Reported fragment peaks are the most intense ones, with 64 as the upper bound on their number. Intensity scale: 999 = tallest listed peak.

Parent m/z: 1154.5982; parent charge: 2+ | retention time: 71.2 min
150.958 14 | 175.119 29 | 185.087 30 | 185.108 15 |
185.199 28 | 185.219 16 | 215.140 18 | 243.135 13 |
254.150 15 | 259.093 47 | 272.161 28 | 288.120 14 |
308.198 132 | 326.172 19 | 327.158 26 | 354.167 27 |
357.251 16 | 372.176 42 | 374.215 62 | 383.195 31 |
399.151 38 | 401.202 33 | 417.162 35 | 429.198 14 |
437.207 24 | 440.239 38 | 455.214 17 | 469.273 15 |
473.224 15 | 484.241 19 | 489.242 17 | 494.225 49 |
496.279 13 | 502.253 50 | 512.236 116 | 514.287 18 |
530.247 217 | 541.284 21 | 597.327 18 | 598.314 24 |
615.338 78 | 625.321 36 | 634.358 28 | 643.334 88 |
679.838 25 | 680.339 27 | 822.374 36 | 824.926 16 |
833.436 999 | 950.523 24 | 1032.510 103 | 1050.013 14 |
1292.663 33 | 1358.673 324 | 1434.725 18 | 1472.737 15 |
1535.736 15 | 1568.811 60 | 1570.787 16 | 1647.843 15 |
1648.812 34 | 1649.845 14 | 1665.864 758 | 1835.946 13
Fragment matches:
175.119  y1 +R
374.215  y3 +AQ
489.242  y4 +D
822.374  y7 +GFE
1032.510  y9 +PI
1358.673  y12 +PTQ
679.838  y12^2
1568.811  y14 +PI
1665.864  y15 +P
833.436  y15^2
259.093  b2 +EE
372.176  b3 +I
473.224  b4 +T
530.247  b5 +G
643.334  b6 +I
950.523  b9 +PPI
1647.843  y15-H2O
824.926  y15-NH3^2
354.167  b3-H2O
455.214  b4-H2O
512.236  b5-H2O
625.321  b6-H2O
502.253  a5
615.338  a6
215.140  IT internal
243.135  EI internal
254.150  ITG-H2O internal
272.161  ITG internal
308.198  IPP internal
401.202  EITG internal
634.358  PPIPTQ internal
680.339  y12^2 isotope
Putative peptide: EEITGIPPIPTQPIGFEDAQR, 99%
Modified residues: none
Error: +3.1 ppm
From protein: Aminopeptidase NAALADL1 (naaladl1, A2BGQ8)
Location: 276-296
Measured neutral mass: 2307.182 Da
Residues whose order the peaks leave open: P8-I9, P10-Q12, P13-I14, G15-E17, A19-Q20

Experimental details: Sample source (organism): Danio rerio. Experimental condition: material: gastrointestinal tract. Protein cleavage by trypsin. Fragment spectra were generated by HCD and measured on Q Exactive HF.